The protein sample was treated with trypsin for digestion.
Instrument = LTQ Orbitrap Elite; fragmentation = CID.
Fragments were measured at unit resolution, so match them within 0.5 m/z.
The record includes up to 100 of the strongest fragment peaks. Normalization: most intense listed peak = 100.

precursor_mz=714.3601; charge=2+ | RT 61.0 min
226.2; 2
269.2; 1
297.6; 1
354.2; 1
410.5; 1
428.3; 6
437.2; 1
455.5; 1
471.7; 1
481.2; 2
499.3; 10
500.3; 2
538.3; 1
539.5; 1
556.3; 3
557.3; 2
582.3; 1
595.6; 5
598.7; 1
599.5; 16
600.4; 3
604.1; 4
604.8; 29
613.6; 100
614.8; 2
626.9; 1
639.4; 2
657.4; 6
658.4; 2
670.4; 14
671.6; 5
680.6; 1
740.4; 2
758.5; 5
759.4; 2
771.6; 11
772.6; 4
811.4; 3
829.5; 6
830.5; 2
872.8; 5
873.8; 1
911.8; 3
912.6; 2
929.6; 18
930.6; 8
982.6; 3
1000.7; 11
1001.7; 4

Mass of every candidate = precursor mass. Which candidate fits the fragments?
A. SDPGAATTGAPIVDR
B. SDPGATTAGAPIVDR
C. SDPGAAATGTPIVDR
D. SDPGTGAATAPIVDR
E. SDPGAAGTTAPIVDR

Candidate E, SDPGAAGTTAPIVDR.

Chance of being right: 99%
Peak assignments: 428.3 is b5, 481.2 is b6-H2O, 499.3 is b6, 500.3 is b6 isotope, 556.3 is b7, 599.5 is y5, 600.4 is y5 isotope, 613.6 is y13^2, 639.4 is b8-H2O, 657.4 is b8, 658.4 is b8 isotope, 670.4 is y6, 671.6 is y6 isotope, 740.4 is b9-H2O, 758.5 is b9, 759.4 is b9 isotope, 771.6 is y7, 772.6 is y7 isotope, 811.4 is b10-H2O, 829.5 is b10, 830.5 is b10 isotope, 929.6 is y9, 930.6 is y9 isotope, 982.6 is y10-H2O, 1000.7 is y10, 1001.7 is y10 isotope